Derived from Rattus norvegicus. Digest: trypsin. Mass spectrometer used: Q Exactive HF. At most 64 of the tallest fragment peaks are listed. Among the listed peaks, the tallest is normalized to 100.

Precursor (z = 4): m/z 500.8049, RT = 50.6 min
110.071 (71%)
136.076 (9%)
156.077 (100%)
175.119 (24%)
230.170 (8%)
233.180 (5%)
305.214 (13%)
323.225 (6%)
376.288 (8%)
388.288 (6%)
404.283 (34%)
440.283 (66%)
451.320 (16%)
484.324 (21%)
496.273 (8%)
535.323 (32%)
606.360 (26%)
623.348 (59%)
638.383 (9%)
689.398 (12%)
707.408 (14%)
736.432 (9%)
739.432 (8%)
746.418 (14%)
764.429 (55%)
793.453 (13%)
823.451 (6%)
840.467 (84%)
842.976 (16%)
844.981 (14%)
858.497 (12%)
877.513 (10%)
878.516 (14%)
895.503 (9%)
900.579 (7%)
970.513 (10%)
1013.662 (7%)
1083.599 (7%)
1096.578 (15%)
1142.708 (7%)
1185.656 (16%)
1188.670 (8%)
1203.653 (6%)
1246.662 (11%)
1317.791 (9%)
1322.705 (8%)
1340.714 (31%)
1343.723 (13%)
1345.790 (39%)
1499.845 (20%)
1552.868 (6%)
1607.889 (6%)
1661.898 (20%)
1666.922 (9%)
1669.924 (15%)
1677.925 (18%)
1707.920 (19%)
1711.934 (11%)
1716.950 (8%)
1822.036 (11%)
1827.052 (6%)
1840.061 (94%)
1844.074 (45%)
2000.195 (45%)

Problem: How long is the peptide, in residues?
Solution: 11 residues in total.

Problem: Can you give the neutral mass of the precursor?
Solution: 1999.190 Da, i.e. (m/z − 1.00728) × 4.

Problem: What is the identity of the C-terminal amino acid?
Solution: Arginine (R).

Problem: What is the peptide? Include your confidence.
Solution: (tmtpro)-K(tmtpro)YLESMRPVLR
Probability: 99%

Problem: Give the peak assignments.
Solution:
immonium Y	136.08
y1	175.12
tag ion	305.21
y4	484.32
y10-H2O 2+	623.35
y7	858.50
b2	900.58
y8-NH3	970.51
b3	1013.66
y9-NH3	1083.60
b4	1142.71
y10-NH3	1246.66
b7-NH3	1499.85
p	2000.20

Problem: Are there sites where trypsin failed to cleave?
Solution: 1 missed, following K1.

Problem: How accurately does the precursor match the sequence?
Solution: Referenced to the computed m/z of 500.8047, the error is +0.4 ppm.

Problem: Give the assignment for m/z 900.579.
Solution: The ion b2 gives the peak at m/z 900.579; it corresponds to the first 2 residues (KY), charge 1+.

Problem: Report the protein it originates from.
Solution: Palmitoyl thioesterase CPT1C (Cpt1c, F1LN46), residues 185 to 195.